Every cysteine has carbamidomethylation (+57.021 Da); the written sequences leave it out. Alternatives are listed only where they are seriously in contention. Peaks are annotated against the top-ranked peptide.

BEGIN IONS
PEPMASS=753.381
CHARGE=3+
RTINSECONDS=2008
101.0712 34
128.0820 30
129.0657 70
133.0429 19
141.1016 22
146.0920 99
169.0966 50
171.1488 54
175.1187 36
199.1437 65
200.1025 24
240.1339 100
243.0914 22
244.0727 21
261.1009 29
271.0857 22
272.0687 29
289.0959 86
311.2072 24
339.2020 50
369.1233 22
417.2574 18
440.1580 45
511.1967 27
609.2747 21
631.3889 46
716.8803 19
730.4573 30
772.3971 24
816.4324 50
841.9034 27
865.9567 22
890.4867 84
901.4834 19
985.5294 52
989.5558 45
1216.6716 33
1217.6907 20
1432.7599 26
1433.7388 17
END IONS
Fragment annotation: 175.1187 -> y1 +R | 417.2574 -> y3 +NK | 631.3889 -> y5 +TI | 730.4573 -> y6 +V | 890.4867 -> y7 +C | 989.5558 -> y8 +V | 1216.6716 -> y11 +GGL | 1432.7599 -> y13 +SE | 716.8803 -> y13^2 | 816.4324 -> y15^2 +AQ | 865.9567 -> y16^2 +V | 901.4834 -> y17^2 +A | 985.5294 -> y19^2 +PA | 289.0959 -> b2 +QC | 772.3971 -> y14-17^2 | 271.0857 -> b2-18 | 272.0687 -> b2-17 | 369.1233 -> b3-17 | 440.1580 -> b4-17 | 511.1967 -> b5-17 | 101.0712 -> a1 | 261.1009 -> a2 | 141.1016 -> internal PA-28 | 169.0966 -> internal PA | 200.1025 -> internal AQ | 240.1339 -> internal PAA | 339.2020 -> internal PAAV | 133.0429 -> imm. C(cam)
Leading candidate: QCPAAVAQSEGGLVCVTINKR, 99%
Modifications: only the fixed ones | Molecular formula: C93H160N30O31S2 | Theoretical neutral mass: 2257.1307 Da | Matched intensity: 69% | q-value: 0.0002 | From protein: Uncharacterized protein si:ch1073-126c3.2 (si:ch1073-126c3.2, A0A1S3SDM0) | Residues the ladder does not order: Q1-C2, P3-A4, A7-Q8, S9-E10, G11-L13, T17-I18, N19-K20

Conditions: The biological source of the sample is Salmo salar. Naive Atlantic salmon were challenged with the amoeba Paramoeba perurans, the cause of amoebic gill disease, and gill and serum were sampled from unchallenged controls and at 2, 3, 4, 7, 9, 11 and 14 days post-inoculation (four fish per timepoint). Label-free proteomics compared each timepoint with naive controls to characterise the early host immune response. This deposit holds serum runs only. Sample details: material: blood serum. The digesting enzyme was trypsin. Measured on Q Exactive (HCD).